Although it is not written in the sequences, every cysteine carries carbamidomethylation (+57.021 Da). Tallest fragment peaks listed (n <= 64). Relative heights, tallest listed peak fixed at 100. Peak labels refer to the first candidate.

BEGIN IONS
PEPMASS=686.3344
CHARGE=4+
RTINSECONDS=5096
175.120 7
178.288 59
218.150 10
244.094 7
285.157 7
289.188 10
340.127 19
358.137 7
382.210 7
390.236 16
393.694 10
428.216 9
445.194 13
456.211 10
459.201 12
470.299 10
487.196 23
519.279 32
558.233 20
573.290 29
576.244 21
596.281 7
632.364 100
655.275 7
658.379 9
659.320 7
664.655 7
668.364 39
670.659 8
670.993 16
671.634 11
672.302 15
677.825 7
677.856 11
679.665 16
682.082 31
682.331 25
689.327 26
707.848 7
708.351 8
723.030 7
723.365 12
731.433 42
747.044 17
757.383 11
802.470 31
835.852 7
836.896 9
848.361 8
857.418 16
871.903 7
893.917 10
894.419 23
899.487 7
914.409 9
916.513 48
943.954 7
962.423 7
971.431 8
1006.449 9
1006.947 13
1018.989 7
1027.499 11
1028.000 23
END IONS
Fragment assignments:
mz,ion
218.150,y(2)
289.188,y(3)
390.236,y(4)
519.279,y(5)
632.364,y(6)
731.433,y(7)
802.470,y(8)
916.513,y(9)
836.896,y(16)^2
893.917,y(17)^2
1027.499,y(20)^2
244.094,b(2)
358.137,b(3)
576.244,b(5)
689.327,b(6)
857.418,b(8)
899.487,y(9)-NH3
1018.989,y(20)-NH3^2
340.127,b(3)-H2O
487.196,b(4)-H2O
558.233,b(5)-H2O
672.302,b(6)-NH3
682.082,precursor-NH3^4
285.157,int(AVN)
382.210,int(PAVN)
682.331,precursor-NH3^4 13C
1028.000,y(20)^2 13C
First choice: ENNFALPAVNCVGTDSINAVLETAAK and an aluminium ion in place of three protons (+23.958 Da), position not fixed by the fragments
Confidence: good
From protein: Fructose-bisphosphate aldolase class 2 (fbaA, P0AB72); Taxon: Escherichia coli; Measured neutral mass: 2741.308 Da

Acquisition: Sample source (organism): Escherichia coli. Sample conditions: fraction: peptide SEC fraction 7. Proteins were digested with trypsin. The instrument in this experiment was Orbitrap Fusion Lumos; ions were fragmented by HCD.